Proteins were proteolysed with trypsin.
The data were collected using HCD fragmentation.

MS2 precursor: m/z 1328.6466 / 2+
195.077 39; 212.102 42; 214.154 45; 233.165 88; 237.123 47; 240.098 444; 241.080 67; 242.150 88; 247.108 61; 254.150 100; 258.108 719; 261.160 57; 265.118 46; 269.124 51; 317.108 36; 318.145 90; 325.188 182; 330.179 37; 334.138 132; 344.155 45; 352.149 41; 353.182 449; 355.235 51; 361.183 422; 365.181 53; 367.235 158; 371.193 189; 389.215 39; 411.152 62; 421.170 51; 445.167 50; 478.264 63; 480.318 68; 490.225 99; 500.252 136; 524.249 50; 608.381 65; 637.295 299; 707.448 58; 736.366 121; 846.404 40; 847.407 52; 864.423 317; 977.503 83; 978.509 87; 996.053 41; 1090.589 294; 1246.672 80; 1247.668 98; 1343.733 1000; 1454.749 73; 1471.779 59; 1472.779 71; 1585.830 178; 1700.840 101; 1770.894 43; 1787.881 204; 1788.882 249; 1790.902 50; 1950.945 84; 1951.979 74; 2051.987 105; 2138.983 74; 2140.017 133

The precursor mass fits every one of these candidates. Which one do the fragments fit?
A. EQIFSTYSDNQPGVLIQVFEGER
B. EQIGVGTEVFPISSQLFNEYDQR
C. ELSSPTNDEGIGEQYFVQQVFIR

A, EQIFSTYSDNQPGVLIQVFEGER.

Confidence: 99%
Peaks accounted for: 1343.73 y12; 258.11 b2; 353.18 b3-18; 240.10 b2-18; 361.18 y3; 864.42 y7; 637.30 y5; 1090.59 y9; 1788.88 y16 isotope; 1787.88 y16; 371.19 b3; 1585.83 y14; 367.24 internal-PGVL; 500.25 b4-18; 334.14 internal-FEG; 736.37 y6; 2051.99 y18; 1700.84 y15; 254.15 internal-PGV; 490.23 y4; 1247.67 y11 isotope; 233.17 internal-IF-28; 242.15 internal-QI; 978.51 y8 isotope; 1950.95 y17; 977.50 y8; 1246.67 y11; 1454.75 y13-17; 1472.78 y13 isotope; 480.32 internal-PGVLI; 241.08 b2-17; 247.11 internal-TY-18; 1471.78 y13; 261.16 internal-IF; 847.41 y7-17; 355.24 internal-LIQ; 445.17 internal-SDNQ; 237.12 internal-TY-28; 265.12 internal-TY; 214.15 internal-QI-28; 344.16 y3-17; 1770.89 y16-17; 352.15 internal-STY; 846.40 y7-18; 389.22 internal-QIF; 317.11 internal-SDN